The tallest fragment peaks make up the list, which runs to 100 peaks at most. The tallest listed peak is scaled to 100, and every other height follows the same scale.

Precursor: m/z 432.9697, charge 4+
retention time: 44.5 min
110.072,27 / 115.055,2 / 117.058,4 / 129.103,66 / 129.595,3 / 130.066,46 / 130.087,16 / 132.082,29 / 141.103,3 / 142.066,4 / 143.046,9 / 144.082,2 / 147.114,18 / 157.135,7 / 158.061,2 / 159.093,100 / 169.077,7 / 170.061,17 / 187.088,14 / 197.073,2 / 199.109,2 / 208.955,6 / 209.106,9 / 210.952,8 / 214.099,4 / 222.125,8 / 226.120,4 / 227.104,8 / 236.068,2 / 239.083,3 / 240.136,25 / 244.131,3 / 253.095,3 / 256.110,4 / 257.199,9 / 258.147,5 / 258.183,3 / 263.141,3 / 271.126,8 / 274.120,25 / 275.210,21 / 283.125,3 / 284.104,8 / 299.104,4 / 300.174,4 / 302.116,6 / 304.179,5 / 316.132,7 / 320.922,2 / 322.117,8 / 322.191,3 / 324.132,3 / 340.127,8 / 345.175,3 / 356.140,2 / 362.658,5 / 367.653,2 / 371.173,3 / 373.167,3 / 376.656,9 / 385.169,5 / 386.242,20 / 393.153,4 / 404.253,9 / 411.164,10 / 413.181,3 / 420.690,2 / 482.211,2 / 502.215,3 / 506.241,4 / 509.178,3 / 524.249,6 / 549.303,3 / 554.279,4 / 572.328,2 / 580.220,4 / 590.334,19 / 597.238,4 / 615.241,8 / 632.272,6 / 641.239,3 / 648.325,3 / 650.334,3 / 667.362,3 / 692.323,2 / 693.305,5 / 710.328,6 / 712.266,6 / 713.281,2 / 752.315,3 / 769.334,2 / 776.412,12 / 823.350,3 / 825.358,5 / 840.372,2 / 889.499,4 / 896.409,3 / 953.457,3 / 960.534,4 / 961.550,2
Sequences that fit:
* KDWSDHALWWEKK (99%)
Precursor error: +4.4 ppm | Cleavages seen: 10 of 12 | Source protein: Fermitin family homolog 2 (FERMT2, Q96AC1) | Position in protein: 56-68 | Taxon: Homo sapiens | Observed mass: 1727.850 Da | Order not fixed by the main ion series: K1-D2, S4-D5
Labelled peaks: immonium H at 110.072, y1-H2O+ at 129.103, y2-NH3++ at 129.595, y1-NH3+ at 130.087, y1+ at 147.114, immonium W at 159.093, b2-H2O+ at 226.120, b2-NH3+ at 227.104, b2+ at 244.131, y2-H2O+ at 257.199, y2-NH3+ at 258.183, y2+ at 275.210, int. SDH-H2O at 322.117, int. HAL at 322.191, int. DHA at 324.132, int. SDH at 340.127, b6-NH3++ at 376.656, b6++ at 385.169, y3-H2O+ at 386.242, y3+ at 404.253, int. SDHA at 411.164, b3-NH3+ at 413.181, b7++ at 420.690, int. WWE at 502.215, y8++ at 549.303, y4-H2O+ at 572.328, y4+ at 590.334, b5-NH3+ at 615.241, b5+ at 632.272, y10++ at 650.334, b6+ at 769.334, y5+ at 776.412, b7-NH3+ at 823.350, b7+ at 840.372, y6+ at 889.499, b8+ at 953.457, y7+ at 960.534

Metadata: The sample comes from Homo sapiens. Enzymatic digestion was performed using trypsin. The method of fragmentation was HCD.